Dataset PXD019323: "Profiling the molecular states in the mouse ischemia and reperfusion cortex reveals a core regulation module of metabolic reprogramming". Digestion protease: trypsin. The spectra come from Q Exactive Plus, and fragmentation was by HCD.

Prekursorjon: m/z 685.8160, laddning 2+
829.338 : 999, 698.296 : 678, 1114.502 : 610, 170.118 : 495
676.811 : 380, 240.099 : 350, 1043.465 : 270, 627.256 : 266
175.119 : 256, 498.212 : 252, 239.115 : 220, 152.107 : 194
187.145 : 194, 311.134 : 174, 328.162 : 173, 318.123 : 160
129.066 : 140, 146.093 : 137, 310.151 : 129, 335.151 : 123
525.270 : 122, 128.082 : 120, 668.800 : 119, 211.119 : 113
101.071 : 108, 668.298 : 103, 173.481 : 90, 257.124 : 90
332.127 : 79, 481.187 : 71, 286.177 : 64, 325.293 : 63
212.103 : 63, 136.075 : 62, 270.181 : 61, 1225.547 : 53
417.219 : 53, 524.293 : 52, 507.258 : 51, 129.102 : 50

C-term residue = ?
Arginine, R.

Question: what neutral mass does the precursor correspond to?
The value is 1369.617 Da, the product of (m/z − 1.00728) and 2.

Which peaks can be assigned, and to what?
{"a1": 101.071, "immonium Y": 136.075, "y1": 175.119, "b2-H2O": 239.115, "b2-NH3": 240.099, "b2": 257.124, "AK[hydroxyisobutyryl] internal": 286.177, "b3-H2O": 310.151, "b3-NH3": 311.134, "y2-NH3": 318.123, "b3": 328.162, "MAE internal": 332.127, "y2": 335.151, "AK[hydroxyisobutyryl]M internal": 417.219, "y3-NH3": 481.187, "y3": 498.212, "b4-NH3": 525.270, "y4": 627.256, "precursor-H2O^2+": 676.811, "y5": 698.296, "y6": 829.338, "y7": 1043.465, "y8": 1114.502, "y9-NH3": 1225.547}

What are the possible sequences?
QQAK[hydroxyisobutyryl]MAEYC[Carbamidomethyl]R [90%]

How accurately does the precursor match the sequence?
The calculated m/z is 685.8132, so the error is +4.1 ppm.

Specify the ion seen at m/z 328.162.
At m/z 328.162: b3, corresponding to the first 3 residues (QQA), charge 1+.

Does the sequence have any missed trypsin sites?
It has none.

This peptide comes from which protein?
1-phosphatidylinositol 4,5-bisphosphate phosphodiesterase beta-1 (Plcb1, Q9Z1B3), residues 420 to 429; number of other genes with the same peptide: 3.